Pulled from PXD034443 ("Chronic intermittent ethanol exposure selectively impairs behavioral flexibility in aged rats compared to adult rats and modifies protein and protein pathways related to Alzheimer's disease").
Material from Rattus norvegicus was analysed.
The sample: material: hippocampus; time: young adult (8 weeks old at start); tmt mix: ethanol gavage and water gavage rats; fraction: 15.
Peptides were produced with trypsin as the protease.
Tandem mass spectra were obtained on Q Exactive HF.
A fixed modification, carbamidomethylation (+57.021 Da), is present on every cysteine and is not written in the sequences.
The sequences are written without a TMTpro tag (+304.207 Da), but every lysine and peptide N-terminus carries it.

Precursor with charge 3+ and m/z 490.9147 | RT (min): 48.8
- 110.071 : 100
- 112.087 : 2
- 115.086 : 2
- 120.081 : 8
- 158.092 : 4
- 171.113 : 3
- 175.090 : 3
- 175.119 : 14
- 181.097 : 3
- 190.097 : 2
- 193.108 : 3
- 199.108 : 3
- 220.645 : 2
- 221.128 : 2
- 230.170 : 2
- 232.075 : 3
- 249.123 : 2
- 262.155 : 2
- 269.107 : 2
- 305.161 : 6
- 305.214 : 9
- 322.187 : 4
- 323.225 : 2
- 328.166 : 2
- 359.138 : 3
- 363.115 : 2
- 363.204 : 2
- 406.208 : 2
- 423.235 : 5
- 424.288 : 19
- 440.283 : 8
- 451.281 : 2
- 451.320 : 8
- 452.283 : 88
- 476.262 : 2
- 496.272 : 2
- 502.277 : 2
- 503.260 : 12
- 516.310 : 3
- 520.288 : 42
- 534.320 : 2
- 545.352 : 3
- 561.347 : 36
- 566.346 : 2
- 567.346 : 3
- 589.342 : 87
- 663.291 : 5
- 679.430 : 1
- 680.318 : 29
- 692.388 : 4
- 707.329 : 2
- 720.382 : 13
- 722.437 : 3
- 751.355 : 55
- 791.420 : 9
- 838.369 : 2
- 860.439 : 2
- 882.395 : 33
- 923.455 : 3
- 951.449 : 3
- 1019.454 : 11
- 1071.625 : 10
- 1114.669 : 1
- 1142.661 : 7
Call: FHMACPTFR
Confidence: 0.99
Not ruled out: none found
Calculated mass: 1469.7233 Da | Precursor mass error: -0.7 ppm | Explained intensity: 88% | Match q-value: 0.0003 | Neutral mass: 1469.722 Da
Fragment ions:
immonium H 110.071
immonium R-NH3 112.087
immonium F 120.081
y_1-NH3 158.092
internal PT-CO 171.113
y_1 175.119
internal PT-H2O 181.097
internal PT 199.108
internal TF-CO 221.128
internal AC 232.075
internal TF 249.123
internal HM 269.107
y_2-NH3 305.161
tag ion 305.214
y_2 322.187
internal CPT 359.138
internal MAC 363.115
y_3-NH3 406.208
y_3 423.235
a_1 424.288
b_1 452.283
y_4-H2O 502.277
y_4-NH3 503.260
y_4 520.288
a_2 561.347
b_2 589.342
y_5-NH3 663.291
y_5 680.318
a_3 692.388
b_3 720.382
y_6 751.355
b_4 791.420
y_7 882.395
a_5 923.455
b_5 951.449
y_8 1019.454